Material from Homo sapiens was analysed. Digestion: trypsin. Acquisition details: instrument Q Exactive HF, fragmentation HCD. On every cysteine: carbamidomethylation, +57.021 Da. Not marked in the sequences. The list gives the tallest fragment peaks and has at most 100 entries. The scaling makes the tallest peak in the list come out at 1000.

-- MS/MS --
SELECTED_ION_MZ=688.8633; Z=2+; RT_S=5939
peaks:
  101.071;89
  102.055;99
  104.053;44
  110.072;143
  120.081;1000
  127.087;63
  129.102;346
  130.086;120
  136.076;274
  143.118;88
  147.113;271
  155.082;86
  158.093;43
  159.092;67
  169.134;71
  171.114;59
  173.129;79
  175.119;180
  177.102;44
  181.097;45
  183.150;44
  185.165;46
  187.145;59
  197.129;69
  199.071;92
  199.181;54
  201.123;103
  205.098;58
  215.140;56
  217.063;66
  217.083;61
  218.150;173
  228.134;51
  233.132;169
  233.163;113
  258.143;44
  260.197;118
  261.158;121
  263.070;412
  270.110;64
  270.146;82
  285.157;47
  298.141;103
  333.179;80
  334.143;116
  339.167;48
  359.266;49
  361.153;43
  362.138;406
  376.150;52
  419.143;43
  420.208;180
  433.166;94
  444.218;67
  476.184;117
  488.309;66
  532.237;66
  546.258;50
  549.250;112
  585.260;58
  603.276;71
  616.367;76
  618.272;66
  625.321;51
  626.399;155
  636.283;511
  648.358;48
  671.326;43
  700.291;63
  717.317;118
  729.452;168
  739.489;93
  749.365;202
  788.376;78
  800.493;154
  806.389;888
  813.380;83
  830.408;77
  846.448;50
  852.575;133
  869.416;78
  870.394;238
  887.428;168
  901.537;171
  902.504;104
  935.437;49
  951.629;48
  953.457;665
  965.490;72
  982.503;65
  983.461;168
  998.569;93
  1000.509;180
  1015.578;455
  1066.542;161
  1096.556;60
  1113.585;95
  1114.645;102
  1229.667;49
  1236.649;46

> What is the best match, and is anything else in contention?
M(ox)DVNTALQEVLK
Confidence: 0.99

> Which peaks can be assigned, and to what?
- y1, 147.11
- y2, 260.20
- y3, 359.27
- y4, 488.31
- y5, 616.37
- y6, 729.45
- y7, 800.49
- y8, 901.54
- y9, 1015.58
- y10, 1114.65
- y11, 1229.67
- b2, 263.07
- b3, 362.14
- b4, 476.18
- y1-H2O, 129.10
- y1-NH3, 130.09
- b2-CH4SO, 199.07
- b3-CH4SO, 298.14
- a3, 334.14
- immonium Q, 101.07
- immonium E, 102.06
- immonium M, 104.05

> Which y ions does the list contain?
y1, y2, y3, y4, y5, y6, y7, y8, y9, y10 and y11.

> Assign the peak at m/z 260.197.
At m/z 260.197: y2, corresponding to the last 2 residues (LK), charge 1+.

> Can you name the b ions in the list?
b2, b3 and b4.